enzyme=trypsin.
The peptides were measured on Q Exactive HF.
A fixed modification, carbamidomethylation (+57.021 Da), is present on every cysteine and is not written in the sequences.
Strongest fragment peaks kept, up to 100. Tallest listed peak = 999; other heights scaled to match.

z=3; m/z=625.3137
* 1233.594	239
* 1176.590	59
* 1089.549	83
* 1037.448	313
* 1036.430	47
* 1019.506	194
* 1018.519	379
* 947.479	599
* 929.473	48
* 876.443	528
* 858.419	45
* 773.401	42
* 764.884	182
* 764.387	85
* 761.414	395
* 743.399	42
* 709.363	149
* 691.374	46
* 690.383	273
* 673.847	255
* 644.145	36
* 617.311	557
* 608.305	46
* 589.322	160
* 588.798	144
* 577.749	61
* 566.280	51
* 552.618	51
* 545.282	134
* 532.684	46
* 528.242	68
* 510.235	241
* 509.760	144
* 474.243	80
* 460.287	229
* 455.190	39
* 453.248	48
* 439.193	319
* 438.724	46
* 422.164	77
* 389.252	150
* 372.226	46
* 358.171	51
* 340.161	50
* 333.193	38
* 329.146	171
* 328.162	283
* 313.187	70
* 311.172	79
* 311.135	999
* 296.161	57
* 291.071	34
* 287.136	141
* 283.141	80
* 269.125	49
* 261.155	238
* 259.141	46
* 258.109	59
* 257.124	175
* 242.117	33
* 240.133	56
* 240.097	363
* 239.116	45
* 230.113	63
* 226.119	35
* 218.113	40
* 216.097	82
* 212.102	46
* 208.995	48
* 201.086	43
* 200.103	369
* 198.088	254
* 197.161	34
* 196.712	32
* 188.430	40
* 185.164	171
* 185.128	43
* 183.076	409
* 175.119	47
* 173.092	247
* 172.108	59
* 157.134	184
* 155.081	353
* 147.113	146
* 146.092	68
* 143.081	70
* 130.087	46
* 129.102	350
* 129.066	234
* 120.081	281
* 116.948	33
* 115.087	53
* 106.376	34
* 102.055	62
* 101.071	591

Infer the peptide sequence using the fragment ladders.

Taking the precursor at m/z 625.3137 with its charge of 3+, we get a neutral mass of 1872.919 Da.

Reading the y ions from the C-terminus, with water plus a proton (19.018) as the start:
y1 147.113: +128.095 = K
y2 261.155: +114.042 = N
y3 389.252: +128.097 = K
y4 460.287: +71.035 = A
y5 589.322: +129.035 = E
y6 690.383: +101.061 = T
y7 761.414: +71.031 = A
y8 876.443: +115.029 = D
y9 947.479: +71.036 = A
y10 1018.519: +71.040 = A
y11 1089.549: +71.030 = A
y12 1176.590: +87.041 = S
y13 1233.594: +57.004 = G
Whole peptide (MH+) minus the last y ion: 640.33 = residues not identified by this step

b ladder, read from the N-terminal end, beginning with a proton (1.007):
b2 201.086: +200.079 = a gap that may be A + E (this step gives no order)
b3 329.146: +128.060 = Q
b5 528.242: +199.096 = a gap that may be A + Q (this step gives no order)

The complement of y 1233.594 lies 113.10 from b 528.242: L/I

From these steps alone: <gap 200.079>Q<gap 199.096>LGSAAADATEAKNK. I and L are not distinguished.

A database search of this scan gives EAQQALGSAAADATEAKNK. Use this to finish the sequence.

200.079 Da is EA, whose residues add up to 200.080.
199.096 Da is QA, whose residues add up to 199.096.
Calculated mass 1872.918 Da; observed 1872.919 Da.

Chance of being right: 0.99
Interpreted peaks:
* 311.135 = b3-H2O
* 947.479 = y9
* 101.071 = immonium Q
* 617.311 = y13++
* 876.443 = y8
* 183.076 = b2-H2O
* 761.414 = y7
* 1018.519 = y10
* 200.103 = AQ internal
* 129.102 = y1-H2O
* 439.193 = b4-H2O
* 328.162 = AQQ internal
* 690.383 = y6
* 673.847 = y14++
* 198.088 = GSA-H2O internal
* 173.092 = a2
* 510.235 = b5-H2O
* 1233.594 = y13
* 261.155 = y2
* 460.287 = y4
* 157.134 = AL-CO internal
* 764.884 = y16-NH3++
* 257.124 = QQ internal
* 329.146 = b3
* 589.322 = y5
* 389.252 = y3
* 709.363 = y15++
* 147.113 = y1
* 509.760 = y10++
* 588.798 = y12++
* 287.136 = GSAA internal
* 545.282 = y11++
* 764.387 = y16-H2O++
* 1089.549 = y11
* 216.097 = GSA internal
* 474.243 = y9++
* 143.081 = AA internal
* 313.187 = QAL internal
* 528.242 = b5
* 230.113 = SAA internal
* 102.055 = a1
* 1176.590 = y12
* 172.108 = AQ-CO internal
* 258.109 = AAD internal
* 115.087 = AA-CO internal
* 929.473 = y9-H2O
* 438.724 = y8++
* 130.087 = y1-NH3
* 372.226 = y3-NH3
* 212.102 = SAA-H2O internal
* 608.305 = y13-H2O++
* 858.419 = y8-H2O
* 185.128 = AL internal
* 201.086 = b2
* 743.399 = y7-H2O
* 773.401 = y16++